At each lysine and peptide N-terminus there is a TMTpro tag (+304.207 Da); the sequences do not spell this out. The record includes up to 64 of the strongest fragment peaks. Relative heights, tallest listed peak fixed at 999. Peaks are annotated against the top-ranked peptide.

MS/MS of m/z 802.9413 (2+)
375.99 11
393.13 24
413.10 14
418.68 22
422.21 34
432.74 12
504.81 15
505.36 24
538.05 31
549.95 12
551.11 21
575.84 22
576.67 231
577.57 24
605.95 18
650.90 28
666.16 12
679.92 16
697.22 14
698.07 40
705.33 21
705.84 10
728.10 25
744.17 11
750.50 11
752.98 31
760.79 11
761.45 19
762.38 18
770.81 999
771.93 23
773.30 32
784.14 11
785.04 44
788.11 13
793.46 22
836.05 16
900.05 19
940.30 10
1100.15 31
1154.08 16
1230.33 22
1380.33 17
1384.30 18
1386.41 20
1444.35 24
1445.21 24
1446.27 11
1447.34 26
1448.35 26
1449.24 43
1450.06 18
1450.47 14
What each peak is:
  538.05 y2+
  1100.15 y7+
  705.33 b4+
Potential peptides: {"AETVM[Oxidation]SQSK": "strong, 90%"}
Modified residues: oxidation on M5; Chemical formula: C55[13C]14H119N13[15N]4O23S; Intensity explained: 4%; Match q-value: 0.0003; Order taken from the database: A1-E2, T3-V4, M5-Q7, S8-K9

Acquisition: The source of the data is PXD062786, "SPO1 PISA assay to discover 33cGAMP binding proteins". The sample material stems from Bacillus phage SPO1. Sample details: material: phage-infected cell lysate; extract: soluble protein after heat treatment (PISA); multiplexed conditions: buffer control, 3′3′-cGAMP 200 µM, 3′3′-cGG 200 µM; heat gradient 48–58 °C. Enzyme: trypsin. Recorded with CID fragmentation (instrument: Orbitrap Eclipse). MS2 resolution: low (0.5 m/z tolerance).